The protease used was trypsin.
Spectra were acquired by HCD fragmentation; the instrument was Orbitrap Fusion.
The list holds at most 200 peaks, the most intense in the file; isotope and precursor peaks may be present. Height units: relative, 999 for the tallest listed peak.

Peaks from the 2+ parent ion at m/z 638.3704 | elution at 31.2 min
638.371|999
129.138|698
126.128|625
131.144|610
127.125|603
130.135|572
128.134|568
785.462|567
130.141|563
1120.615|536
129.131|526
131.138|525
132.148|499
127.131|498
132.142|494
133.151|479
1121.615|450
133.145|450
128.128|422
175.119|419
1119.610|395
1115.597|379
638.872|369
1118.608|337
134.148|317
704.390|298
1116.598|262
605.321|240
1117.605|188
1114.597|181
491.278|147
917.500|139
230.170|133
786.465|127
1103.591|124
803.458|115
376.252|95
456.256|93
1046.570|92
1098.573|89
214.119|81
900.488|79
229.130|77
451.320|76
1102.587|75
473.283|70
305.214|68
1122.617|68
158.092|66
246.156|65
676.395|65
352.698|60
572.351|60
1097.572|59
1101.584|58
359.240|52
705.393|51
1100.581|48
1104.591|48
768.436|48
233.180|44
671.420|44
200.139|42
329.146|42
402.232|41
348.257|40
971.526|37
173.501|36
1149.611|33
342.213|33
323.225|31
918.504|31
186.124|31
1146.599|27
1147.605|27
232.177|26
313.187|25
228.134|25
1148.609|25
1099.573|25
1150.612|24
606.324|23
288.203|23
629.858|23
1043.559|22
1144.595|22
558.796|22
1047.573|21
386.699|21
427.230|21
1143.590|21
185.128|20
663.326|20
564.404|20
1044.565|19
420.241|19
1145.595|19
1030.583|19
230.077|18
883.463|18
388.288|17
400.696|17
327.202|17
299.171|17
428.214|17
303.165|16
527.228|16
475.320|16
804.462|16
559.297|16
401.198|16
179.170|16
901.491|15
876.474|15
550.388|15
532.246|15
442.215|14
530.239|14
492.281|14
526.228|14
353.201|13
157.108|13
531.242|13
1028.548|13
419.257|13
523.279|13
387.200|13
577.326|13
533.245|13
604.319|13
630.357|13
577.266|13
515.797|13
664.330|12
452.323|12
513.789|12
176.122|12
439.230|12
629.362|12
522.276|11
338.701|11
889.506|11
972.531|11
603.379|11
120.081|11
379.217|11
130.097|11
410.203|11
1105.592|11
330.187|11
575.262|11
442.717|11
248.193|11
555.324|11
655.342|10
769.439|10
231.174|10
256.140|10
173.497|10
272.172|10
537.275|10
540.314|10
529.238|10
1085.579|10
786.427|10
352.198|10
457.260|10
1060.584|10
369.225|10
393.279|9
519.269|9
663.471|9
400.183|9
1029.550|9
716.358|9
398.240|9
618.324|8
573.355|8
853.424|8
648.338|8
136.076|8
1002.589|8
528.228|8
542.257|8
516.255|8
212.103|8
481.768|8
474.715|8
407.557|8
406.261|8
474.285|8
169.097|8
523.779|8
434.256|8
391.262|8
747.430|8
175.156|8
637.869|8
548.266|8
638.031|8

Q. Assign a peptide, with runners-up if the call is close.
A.
  [+304.2071]-ADNVVNIAR - 0.99

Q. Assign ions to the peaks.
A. y1+ at 175.119; y2+ at 246.156; y3+ at 359.240; y4+ at 473.283; y5+ at 572.351; y6+ at 671.420; y7+ at 785.462; y8+ at 900.488; b1+ at 376.252; b2+ at 491.278; b3+ at 605.321; b4+ at 704.390; b5+ at 803.458; b6+ at 917.500; b7+ at 1030.583; y1-H2O+ at 157.108; y1-NH3+ at 158.092; y2-NH3+ at 229.130; y3-NH3+ at 342.213; y4-NH3+ at 456.256; y5-NH3+ at 555.324; y7-NH3+ at 768.436; y8-NH3+ at 883.463; b5-NH3+ at 786.427; a1+ at 348.257; a3+ at 577.326; a4+ at 676.395; a6+ at 889.506; a7+ at 1002.589; prec-H2O++ at 629.362; prec-NH3++ at 629.858; prec++ at 638.371; IA internal at 185.128; NV-CO internal at 186.124; NI-CO internal at 200.139; NV internal at 214.119; NI internal at 228.134; DN internal at 230.077; NIA internal at 299.171; NVV internal at 313.187; VNI internal at 327.202; DNV internal at 329.146; VNIA internal at 398.240; NVVN internal at 427.230; DNVV internal at 428.214; tag ion at 305.214; reporter at 126.128; reporter at 127.125; reporter at 127.131; reporter at 128.128; reporter at 128.134; reporter at 129.131; reporter at 129.138; reporter at 130.135; reporter at 130.141; reporter at 131.138; reporter at 131.144; reporter at 132.142; reporter at 132.148; reporter at 133.145; reporter at 133.151; reporter at 134.148; y1+ iso1 at 176.122; y4-NH3+ iso1 at 457.260; y4+ iso1 at 474.285; b2+ iso1 at 492.281; y5+ iso1 at 573.355; b3+ iso1 at 606.324; prec-NH3++ iso1 at 630.357; prec++ iso1 at 638.872; b4+ iso1 at 705.393; y7-NH3+ iso1 at 769.439; y7+ iso1 at 786.465; b5+ iso1 at 804.462; y8+ iso1 at 901.491; b6+ iso1 at 918.504

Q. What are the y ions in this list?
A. y1, y2, y3, y4, y5, y6, y7 and y8.

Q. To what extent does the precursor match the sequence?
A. The m/z should be 638.3706 in theory, so the error is -0.4 ppm.

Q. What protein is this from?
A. Nucleoporin 205 (Nup205, A0A8I5ZJ67), residues 934 to 942.

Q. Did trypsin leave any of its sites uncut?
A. It has none.